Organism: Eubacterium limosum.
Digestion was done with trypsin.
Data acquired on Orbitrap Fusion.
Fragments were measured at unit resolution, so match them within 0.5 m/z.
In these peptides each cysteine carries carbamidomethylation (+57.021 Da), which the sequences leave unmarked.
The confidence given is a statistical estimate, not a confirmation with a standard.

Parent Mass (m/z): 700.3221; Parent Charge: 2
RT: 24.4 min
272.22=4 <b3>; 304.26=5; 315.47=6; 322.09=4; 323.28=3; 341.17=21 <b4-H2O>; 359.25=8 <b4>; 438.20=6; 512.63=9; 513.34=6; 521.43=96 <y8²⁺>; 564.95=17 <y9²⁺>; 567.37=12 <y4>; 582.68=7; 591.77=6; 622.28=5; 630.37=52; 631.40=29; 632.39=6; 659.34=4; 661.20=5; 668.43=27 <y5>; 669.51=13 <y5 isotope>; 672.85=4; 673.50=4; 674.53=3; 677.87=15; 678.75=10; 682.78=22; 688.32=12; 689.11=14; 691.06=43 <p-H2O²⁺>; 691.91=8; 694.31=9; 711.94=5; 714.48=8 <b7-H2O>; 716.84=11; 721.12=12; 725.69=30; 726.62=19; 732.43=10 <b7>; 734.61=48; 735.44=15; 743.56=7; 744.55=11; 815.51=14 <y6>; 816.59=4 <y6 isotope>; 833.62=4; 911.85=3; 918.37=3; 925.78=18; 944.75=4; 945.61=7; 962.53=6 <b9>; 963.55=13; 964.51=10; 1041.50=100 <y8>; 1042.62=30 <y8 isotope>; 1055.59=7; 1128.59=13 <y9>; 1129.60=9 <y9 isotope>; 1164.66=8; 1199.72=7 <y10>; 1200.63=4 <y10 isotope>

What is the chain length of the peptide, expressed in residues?
It has 12 residues.

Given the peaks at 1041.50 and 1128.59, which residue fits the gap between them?
The gap is 87.09, which matches serine (S), residue mass 87.03.

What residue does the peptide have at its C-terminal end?
That is lysine (K).

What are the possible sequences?
EAASPEFTEYQK, confident, 99%

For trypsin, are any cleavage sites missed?
No missed sites.